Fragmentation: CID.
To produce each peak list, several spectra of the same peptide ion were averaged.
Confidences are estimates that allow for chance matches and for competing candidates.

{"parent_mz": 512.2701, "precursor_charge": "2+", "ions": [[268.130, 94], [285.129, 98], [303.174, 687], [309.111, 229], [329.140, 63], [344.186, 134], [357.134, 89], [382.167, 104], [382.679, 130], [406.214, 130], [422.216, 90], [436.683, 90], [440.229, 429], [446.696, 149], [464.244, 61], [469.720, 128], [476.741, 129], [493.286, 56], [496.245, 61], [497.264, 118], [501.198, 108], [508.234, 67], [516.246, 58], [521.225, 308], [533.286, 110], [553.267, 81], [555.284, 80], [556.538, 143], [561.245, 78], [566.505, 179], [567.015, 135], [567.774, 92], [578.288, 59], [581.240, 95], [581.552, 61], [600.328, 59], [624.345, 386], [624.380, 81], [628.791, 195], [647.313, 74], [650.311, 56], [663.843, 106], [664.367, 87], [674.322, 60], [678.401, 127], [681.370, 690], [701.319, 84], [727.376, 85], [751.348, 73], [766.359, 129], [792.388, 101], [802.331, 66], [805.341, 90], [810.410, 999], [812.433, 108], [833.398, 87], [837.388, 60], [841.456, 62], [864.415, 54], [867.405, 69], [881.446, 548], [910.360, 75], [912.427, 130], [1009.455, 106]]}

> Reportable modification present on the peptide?
No, none.

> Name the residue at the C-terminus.
Arginine (R).

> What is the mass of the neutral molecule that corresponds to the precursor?
It comes to 1022.526 Da, via (m/z − 1.00728) × 2.

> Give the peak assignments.
303.174: y(3)+ +GAR
440.229: y(4)+ +H
624.345: y(6)+ +LA
681.370: y(7)+ +G
810.410: y(8)+ +E
881.446: y(9)+ +A
476.741: y(10)++ +A
422.216: y(4)-H2O+
792.388: y(8)-H2O+
864.415: y(9)-NH3+
382.167: b(5)-H2O+
329.140: int AAEG

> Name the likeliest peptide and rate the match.
- AAAEGLAHGAR	secure, 99%

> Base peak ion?
What appears at m/z 810.410 is y(8)+, namely the last 8 residues (EGLAHGAR), charge 1+.